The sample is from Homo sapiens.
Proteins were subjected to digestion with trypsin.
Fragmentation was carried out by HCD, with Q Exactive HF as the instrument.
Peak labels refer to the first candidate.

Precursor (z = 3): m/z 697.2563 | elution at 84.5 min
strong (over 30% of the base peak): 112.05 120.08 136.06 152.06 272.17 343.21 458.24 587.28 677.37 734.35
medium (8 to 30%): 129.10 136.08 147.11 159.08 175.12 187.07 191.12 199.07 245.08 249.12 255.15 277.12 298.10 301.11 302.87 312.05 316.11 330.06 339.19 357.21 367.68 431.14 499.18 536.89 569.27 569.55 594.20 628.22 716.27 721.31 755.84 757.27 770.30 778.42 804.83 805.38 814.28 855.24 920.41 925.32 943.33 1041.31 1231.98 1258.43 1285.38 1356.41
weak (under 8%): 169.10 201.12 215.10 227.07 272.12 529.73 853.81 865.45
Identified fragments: 175.12 [y1 +R] | 272.17 [y2 +P] | 343.21 [y3 +A] | 458.24 [y4 +D] | 587.28 [y5 +E] | 734.35 [y6 +F] | 367.68 [y6^2] | 805.38 [y7 +A] | 920.41 [y8 +D] | 804.83 [y14^2] | 301.11 [b4] | 855.24 [b8] | 1041.31 [b10 +GE] | 1285.38 [b12 +ED] | 1356.41 [b13 +A] | 255.15 [y2-NH3] | 569.27 [y5-H2O] | 499.18 [b6-H3PO4] | 628.22 [b7-H3PO4] | 757.27 [b8-H3PO4] | 814.28 [b9-H3PO4] | 943.33 [b10-H3PO4] | 1258.43 [b13-H3PO4] | 159.08 [internal EG-CO] | 169.10 [internal AP] | 187.07 [internal EG] | 227.07 [internal DE-H2O] | 245.08 [internal DE] | 249.12 [internal FE-CO] | 277.12 [internal FE] | 298.10 [internal EEG-H2O] | 316.11 [internal EEG] | 431.14 [internal DEEG] | 120.08 [F immonium]
Potential peptides:
  GAGDT[+79.9663]DEEGEEDAFEDAPR (confidence 0.99)
PTMs: phosphorylation on T5
Elemental formula: C80H117N22O42P
Monoisotopic mass: 2088.7433 Da
Protein: Formin-2 (FMN2, Q9NZ56)
Protein positions: 341-359
Measured neutral mass: 2088.747 Da
Order not shown by the fragments: G1-D4, D6-E8, G9-E10